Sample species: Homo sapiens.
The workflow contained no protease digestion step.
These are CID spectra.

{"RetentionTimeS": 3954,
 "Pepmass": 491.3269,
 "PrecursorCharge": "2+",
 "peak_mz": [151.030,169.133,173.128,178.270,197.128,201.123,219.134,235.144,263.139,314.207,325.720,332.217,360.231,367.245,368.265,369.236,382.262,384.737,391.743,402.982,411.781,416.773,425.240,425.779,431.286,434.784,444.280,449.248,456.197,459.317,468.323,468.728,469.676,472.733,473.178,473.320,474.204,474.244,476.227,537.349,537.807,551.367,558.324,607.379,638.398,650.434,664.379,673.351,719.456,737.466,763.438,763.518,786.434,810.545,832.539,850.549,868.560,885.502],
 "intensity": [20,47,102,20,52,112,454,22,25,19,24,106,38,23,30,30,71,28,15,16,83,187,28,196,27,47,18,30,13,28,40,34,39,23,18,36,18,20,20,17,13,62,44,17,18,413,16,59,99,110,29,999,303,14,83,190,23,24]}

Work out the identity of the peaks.
- 219.134: y2
- 332.217: y3
- 431.286: y4
- 868.560: y8
- 434.784: y8 2+
- 367.245: b3
- 551.367: b5
- 650.434: b6
- 325.720: b6 2+
- 763.518: b7
- 382.262: b7 2+
- 850.549: b8
- 425.779: b8 2+
- 201.123: y2-H2O
- 314.207: y3-H2O
- 832.539: b8-H2O
- 416.773: b8-H2O 2+
- 537.349: internal-PRLAV

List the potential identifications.
IPRLAVISI
Estimated confidence: very likely, 90%
Alternative assignments: LPRLGLLSL (long shot, 10%)
Different peptides fit this precursor.

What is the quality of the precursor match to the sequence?
Calculated m/z: 491.3264; error: +1.0 ppm.

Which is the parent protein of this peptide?
Adenylate cyclase type 8 (ADCY8, P40145), residues 310 to 318.

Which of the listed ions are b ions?
b3, b5, b6, b7 and b8.